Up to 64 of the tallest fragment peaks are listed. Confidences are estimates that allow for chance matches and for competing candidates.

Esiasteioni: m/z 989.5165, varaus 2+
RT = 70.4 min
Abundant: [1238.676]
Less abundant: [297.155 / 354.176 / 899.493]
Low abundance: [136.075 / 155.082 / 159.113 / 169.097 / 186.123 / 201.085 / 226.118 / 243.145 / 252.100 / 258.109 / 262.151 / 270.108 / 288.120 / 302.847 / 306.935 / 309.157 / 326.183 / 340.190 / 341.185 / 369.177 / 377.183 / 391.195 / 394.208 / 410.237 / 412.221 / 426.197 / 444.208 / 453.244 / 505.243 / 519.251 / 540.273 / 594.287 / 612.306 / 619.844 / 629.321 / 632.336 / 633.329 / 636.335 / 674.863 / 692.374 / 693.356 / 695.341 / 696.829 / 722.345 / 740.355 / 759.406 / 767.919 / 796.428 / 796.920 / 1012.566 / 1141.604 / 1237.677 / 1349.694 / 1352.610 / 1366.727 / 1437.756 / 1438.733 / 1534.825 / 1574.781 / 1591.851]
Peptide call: EASVGPAQPQ(deam)LPAVLQESR
Conf.: almost certain, 99%
Not ruled out: none close
PTMs: deamidation on Q10
Formula: C85H140N24O30
Calculated mass: 1977.0167 Da
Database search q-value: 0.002
Protein match: 2-oxoglutarate dehydrogenase-like, mitochondrial (Ogdhl, E9Q7L0)
Location: 80-98
Precursor neutral mass: 1977.018 Da
Residues whose order the peaks leave open: E1-A2, P12-V14, S18-R19
Fragment matches: 155.082 = internal GP; 169.097 = internal PA; 201.085 = b2; 226.118 = internal QP; 258.109 = internal QE; 262.151 = y2; 270.108 = b3-H2O; 288.120 = b3; 297.155 = internal PAQ; 354.176 = internal GPAQ; 369.177 = b4-H2O; 391.195 = y3; 394.208 = internal PAQP; 426.197 = b5-H2O; 444.208 = b5; 519.251 = y4; 594.287 = b7-H2O; 612.306 = b7; 619.844 = y11++; 632.336 = y5; 636.335 = internal PAQPQ(deam)L; 674.863 = y12-H2O++; 722.345 = b8-H2O; 740.355 = b8; 759.406 = y14-NH3++; 767.919 = y14++; 796.428 = y15++; 899.493 = y8; 1012.566 = y9; 1141.604 = y10; 1238.676 = y11; 1349.694 = y12-NH3; 1366.727 = y12; 1437.756 = y13; 1534.825 = y14; 1591.851 = y15

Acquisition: Sample species: Mus musculus. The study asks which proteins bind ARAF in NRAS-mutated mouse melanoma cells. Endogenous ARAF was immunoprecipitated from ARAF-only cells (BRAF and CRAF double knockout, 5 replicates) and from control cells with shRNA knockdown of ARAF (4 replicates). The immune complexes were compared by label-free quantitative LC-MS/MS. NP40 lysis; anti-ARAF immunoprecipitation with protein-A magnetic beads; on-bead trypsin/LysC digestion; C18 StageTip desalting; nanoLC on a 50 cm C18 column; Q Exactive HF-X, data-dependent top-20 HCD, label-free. Sample conditions: strain: NRAS-mutated mouse melanoma cells; material: cultured melanoma cells; medium: HAM F-12 with 10% fetal bovine serum; extract: anti-ARAF immunoprecipitation, on-bead tryptic digest. Cleaved with trypsin. How were the spectra acquired? On Q Exactive HF-X, using HCD.